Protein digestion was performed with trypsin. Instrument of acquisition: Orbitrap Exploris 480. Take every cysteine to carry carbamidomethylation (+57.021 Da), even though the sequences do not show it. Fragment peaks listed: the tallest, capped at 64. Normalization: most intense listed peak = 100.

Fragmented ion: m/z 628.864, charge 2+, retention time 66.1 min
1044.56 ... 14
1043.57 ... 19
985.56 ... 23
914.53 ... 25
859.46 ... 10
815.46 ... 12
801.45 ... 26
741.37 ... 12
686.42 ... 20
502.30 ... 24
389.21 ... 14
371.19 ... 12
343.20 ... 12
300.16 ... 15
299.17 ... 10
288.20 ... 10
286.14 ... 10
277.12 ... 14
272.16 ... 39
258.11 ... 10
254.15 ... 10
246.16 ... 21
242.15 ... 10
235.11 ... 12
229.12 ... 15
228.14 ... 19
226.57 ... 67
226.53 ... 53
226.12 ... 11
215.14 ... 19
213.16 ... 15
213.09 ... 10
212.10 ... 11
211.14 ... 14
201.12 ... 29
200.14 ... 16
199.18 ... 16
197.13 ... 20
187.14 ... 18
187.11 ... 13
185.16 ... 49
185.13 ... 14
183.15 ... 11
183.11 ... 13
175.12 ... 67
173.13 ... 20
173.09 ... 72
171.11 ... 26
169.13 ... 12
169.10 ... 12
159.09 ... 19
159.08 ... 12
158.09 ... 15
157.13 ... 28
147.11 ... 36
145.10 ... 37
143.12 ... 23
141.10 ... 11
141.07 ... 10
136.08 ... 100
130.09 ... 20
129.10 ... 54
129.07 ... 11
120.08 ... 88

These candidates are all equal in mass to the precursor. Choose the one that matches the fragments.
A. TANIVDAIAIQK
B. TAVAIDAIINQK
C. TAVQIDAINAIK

B, i.e. TAVAIDAIINQK.

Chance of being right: 99%
Assigned peaks: 173.09 -> b2 | 129.10 -> y1-H2O | 272.16 -> b3 | 145.10 -> a2 | 147.11 -> y1 | 801.45 -> y7 | 914.53 -> y8 | 502.30 -> y4 | 985.56 -> y9 | 686.42 -> y6 | 130.09 -> y1-NH3 | 300.16 -> internal AID | 389.21 -> y3 | 343.20 -> b4 | 371.19 -> internal AIDA | 242.15 -> internal AVA | 254.15 -> b3-H2O